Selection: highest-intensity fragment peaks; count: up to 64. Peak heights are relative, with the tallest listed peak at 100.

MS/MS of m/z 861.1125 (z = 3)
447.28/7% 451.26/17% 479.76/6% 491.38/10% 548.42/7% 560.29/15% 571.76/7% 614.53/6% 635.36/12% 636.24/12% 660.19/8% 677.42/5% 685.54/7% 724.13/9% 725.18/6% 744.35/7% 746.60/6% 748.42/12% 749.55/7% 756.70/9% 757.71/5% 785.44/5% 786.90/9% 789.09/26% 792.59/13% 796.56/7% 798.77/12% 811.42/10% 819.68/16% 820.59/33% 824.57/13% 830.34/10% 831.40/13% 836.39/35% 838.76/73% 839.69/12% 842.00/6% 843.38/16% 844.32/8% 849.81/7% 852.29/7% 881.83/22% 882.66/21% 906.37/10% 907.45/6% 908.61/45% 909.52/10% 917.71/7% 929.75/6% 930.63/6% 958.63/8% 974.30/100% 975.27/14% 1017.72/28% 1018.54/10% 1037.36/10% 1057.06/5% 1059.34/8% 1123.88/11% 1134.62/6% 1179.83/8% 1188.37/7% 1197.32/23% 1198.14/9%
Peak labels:
- 447.28: y4+
- 491.38: b2+
- 548.42: y5+
- 560.29: a3+
- 635.36: y6+
- 746.60: b5+
- 748.42: y7+
- 749.55: y7+ 13C
- 789.09: b12++
- 819.68: y8+
- 838.76: b13++
- 906.37: y9+
- 907.45: y9+ 13C
- 908.61: b15-H2O++
- 917.71: b15++
- 958.63: b7+
- 974.30: b16++
- 1017.72: b17++ or a8+
- 1123.88: b19-H2O++
- 1134.62: y11+
- 1197.32: b20++
Putative IDs:
1) (tmtpro)-SVPSAIVSC(cam)LEEVSALSTEELG (prob. 90%)
PTMs: a TMTpro tag on the N-terminus and carbamidomethylation on C9
Molecular formula: C104[13C]7H186N24[15N]2O41S
Precursor error: -0.3 ppm
Share of listed intensity explained: 49%
Bonds covered: 12 of 21
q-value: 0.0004
Source protein: Little elongation complex subunit 1 (ICE1, Q9Y2F5)
Taxon: Homo sapiens
Precursor neutral mass: 2580.316 Da
Order not shown by the fragments: S1-V2, P3-A5, I6-V7, S8-E11, L21-G22

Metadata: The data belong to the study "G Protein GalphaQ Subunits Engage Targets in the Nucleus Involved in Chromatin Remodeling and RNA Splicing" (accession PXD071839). Material from Homo sapiens was analysed. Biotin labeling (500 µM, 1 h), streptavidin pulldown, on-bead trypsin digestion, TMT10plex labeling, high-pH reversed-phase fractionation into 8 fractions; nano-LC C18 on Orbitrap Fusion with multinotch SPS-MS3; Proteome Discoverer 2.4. Conditions of this sample: strain: HEK293A; material: cells; extract: streptavidin pulldown of biotinylated proteins; multiplexed conditions: Galphaq(Q209L)-TurboID, Galphaq(wild type)-TurboID, TurboID-CaaX control. The enzyme used for digestion was trypsin. The spectra come from Orbitrap Fusion, and fragmentation was by CID. Fragment tolerance: 0.5 m/z.